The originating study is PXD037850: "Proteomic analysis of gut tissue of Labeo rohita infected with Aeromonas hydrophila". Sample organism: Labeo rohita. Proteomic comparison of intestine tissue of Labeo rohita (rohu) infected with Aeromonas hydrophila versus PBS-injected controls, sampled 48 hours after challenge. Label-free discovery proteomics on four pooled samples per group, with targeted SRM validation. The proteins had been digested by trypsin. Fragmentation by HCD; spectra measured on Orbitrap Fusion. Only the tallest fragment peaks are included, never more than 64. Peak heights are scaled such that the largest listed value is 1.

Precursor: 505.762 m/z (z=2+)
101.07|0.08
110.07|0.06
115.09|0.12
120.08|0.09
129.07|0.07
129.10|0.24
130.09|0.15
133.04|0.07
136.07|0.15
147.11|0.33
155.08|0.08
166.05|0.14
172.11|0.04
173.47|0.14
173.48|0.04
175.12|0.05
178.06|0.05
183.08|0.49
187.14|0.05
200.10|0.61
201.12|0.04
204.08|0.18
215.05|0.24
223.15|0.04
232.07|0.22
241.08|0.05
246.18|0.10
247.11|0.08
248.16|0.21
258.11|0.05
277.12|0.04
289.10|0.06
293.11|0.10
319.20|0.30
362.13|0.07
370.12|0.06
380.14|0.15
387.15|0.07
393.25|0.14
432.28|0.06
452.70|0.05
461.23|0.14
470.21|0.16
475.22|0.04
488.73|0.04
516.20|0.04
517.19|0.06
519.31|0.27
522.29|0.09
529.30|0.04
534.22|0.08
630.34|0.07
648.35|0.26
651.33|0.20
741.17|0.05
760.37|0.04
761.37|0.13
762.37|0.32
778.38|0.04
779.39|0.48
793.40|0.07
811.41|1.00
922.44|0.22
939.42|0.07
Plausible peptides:
  AQYESIATK, confident
Formula: C44H71N11O16
Explained intensity: 54%
From protein: Peripherin (ROHU_029982, A0A498M1K6)
Location: 253-261
Organism: Labeo rohita
Precursor neutral mass: 1009.509 Da
Fragment annotation: 101.07 is imm(Q), 129.10 is y1-H2O, 130.09 is y1-NH3, 136.07 is imm(Y), 147.11 is y1, 172.11 is a2, 183.08 is b2-NH3, 200.10 is b2, 201.12 is int SI, 248.16 is y2, 293.11 is int YE, 319.20 is y3, 362.13 is int YES-H2O, 380.14 is int YES, 432.28 is y4, 461.23 is y8-H2O^2+, 519.31 is y5, 630.34 is y6-H2O, 648.35 is y6, 811.41 is y7, 922.44 is y8-NH3
Likely co-fragmented peptide: AC[Carbamidomethyl]QEEFVK [z=2] - 232.07 is b2, 246.18 is y2, 393.25 is y3, 522.29 is y4, 651.33 is y5, 779.39 is y6, 939.42 is y7